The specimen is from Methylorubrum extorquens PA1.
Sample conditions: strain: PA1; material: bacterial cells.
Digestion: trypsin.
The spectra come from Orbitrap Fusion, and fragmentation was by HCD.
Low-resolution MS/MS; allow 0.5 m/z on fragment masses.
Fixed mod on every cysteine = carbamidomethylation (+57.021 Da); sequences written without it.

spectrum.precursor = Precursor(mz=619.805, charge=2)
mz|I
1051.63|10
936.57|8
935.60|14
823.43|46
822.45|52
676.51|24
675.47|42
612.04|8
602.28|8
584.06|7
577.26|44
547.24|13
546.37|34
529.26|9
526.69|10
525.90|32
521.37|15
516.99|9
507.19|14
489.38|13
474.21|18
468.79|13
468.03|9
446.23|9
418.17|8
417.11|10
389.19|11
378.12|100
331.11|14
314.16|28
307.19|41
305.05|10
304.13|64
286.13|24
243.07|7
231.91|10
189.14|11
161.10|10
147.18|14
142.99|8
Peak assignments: 147.18 (y1) | 161.10 (a2) | 189.14 (b2) | 286.13 (b3-H2O) | 304.13 (b3) | 389.19 (a4) | 489.38 (y4) | 516.99 (y9-H2O 2+) | 525.90 (y9 2+) | 529.26 (y5-NH3) | 546.37 (y5) | 547.24 (y5 13C) | 675.47 (y6) | 676.51 (y6 13C) | 822.45 (y7) | 935.60 (y8) | 936.57 (y8 13C)
Interpretation: STDLFEGGREK
Estimated probability: 99%
PTMs: none | Formula: C52H83N15O20 | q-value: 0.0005 | Order taken from the database: S1-T2, G8-E10